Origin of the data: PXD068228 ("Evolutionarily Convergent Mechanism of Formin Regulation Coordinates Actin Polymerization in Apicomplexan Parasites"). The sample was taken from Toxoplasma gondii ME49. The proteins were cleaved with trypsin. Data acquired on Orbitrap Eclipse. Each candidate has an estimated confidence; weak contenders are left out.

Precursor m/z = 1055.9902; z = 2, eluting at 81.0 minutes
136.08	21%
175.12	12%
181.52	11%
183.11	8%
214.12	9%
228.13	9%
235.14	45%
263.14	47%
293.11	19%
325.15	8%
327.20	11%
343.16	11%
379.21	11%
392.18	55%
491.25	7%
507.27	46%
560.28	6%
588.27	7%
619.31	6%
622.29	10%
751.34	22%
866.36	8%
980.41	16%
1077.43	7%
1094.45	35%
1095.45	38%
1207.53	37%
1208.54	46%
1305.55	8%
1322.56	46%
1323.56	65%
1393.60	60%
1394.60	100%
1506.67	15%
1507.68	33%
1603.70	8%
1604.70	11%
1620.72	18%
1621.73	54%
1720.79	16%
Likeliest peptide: VYEVNLADLNNDEDQGFR
Assignment confidence: 0.99
Chemical formula: C90H135N25O34 | Monoisotopic mass: 2109.9603 Da | Mass error: +2.6 ppm | Matched intensity: 86% | Bond coverage: 15 of 17 | Order not shown by the fragments: V1-Y2, G16-F17
Peak assignments:
136.08	21% [Imm-Y]
175.12	12% [y1]
181.52	11% [none]
183.11	8% [none]
214.12	9% [int VN]
228.13	9% [int NL]
235.14	45% [a2]
263.14	47% [b2]
293.11	19% [int YE]
325.15	8% [int EVN-H2O]
327.20	11% [int VNL]
343.16	11% [int EVN]
379.21	11% [y3]
392.18	55% [b3]
491.25	7% [b4]
507.27	46% [y4]
560.28	6% [none]
588.27	7% [b5-NH3]
619.31	6% [none]
622.29	10% [y5]
751.34	22% [y6]
866.36	8% [y7]
980.41	16% [y8]
1077.43	7% [y9-NH3]
1094.45	35% [y9]
1095.45	38% [y9 iso1]
1207.53	37% [y10]
1208.54	46% [y10 iso1]
1305.55	8% [none]
1322.56	46% [y11]
1323.56	65% [y11 iso1]
1393.60	60% [y12]
1394.60	100% [y12 iso1]
1506.67	15% [y13]
1507.68	33% [none]
1603.70	8% [y14-NH3]
1604.70	11% [b14]
1620.72	18% [y14]
1621.73	54% [none]
1720.79	16% [none]